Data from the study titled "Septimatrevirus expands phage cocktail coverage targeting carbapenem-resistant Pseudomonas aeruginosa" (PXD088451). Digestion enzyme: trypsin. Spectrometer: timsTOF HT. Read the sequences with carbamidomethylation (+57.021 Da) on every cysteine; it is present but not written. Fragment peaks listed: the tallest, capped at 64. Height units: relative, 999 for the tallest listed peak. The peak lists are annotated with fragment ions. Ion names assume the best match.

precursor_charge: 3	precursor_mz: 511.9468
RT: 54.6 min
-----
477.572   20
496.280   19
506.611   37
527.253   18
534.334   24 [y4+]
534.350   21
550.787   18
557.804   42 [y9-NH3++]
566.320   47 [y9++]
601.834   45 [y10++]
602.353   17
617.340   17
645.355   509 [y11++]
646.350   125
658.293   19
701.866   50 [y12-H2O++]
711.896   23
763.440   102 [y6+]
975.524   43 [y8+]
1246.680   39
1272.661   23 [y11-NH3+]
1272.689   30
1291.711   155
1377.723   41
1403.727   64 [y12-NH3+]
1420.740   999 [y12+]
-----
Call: IMSARPDTQVFIR - 99%
Modifications: none; Chemical formula: C67H112N20O19S; Calculated mass: 1532.8133 Da; Precursor mass error: +3.4 ppm; Intensity explained: 76%; Neutral mass: 1532.819 Da; Residues the ladder does not order: P6-D7, T8-Q9, V10-R13